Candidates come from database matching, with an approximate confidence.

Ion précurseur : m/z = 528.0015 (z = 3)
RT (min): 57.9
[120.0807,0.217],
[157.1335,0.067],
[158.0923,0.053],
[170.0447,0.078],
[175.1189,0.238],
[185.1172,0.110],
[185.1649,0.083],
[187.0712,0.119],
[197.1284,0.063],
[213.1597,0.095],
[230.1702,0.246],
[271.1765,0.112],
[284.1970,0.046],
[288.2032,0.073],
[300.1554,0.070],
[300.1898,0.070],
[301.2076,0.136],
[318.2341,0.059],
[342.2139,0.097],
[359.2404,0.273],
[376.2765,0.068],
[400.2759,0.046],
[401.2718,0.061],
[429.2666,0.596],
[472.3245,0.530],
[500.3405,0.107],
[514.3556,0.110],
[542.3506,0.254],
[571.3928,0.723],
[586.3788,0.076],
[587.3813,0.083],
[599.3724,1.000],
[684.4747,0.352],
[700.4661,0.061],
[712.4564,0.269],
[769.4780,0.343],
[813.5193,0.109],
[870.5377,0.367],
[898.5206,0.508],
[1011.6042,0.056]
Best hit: [TMT6plex]-AQLGLGEIVLAIR
Certainty: 99%
Modifications: a TMT 6/10/11-plex tag on the N-terminus; Calculated monoisotopic mass: 1580.9817 Da; Error: +0.6 ppm; Explained intensity: 86%; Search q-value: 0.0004; Observed mass: 1580.983 Da; Order not fixed by the main ion series: none
Identified fragments:
- 158.09: y1-NH3
- 175.12: y1
- 185.16: internal IV-CO
- 187.07: internal GE
- 213.16: internal IV
- 230.17: cleaved tag
- 271.18: y2-NH3
- 284.20: internal LGL
- 288.20: y2
- 300.16: internal LGE
- 301.21: b1
- 342.21: y3-NH3
- 359.24: y3
- 401.27: a2
- 429.27: b2
- 472.32: y4
- 514.36: a3
- 542.35: b3
- 571.39: y5
- 599.37: b4
- 684.47: y6
- 712.46: b5
- 769.48: b6
- 813.52: y7
- 870.54: y8
- 898.52: b7
- 1011.60: b8

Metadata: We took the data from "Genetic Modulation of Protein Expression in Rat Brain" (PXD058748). Sample from Rattus norvegicus. The sample: material: whole brain. Cleaved with trypsin. Which instrument and fragmentation? Orbitrap Fusion and HCD.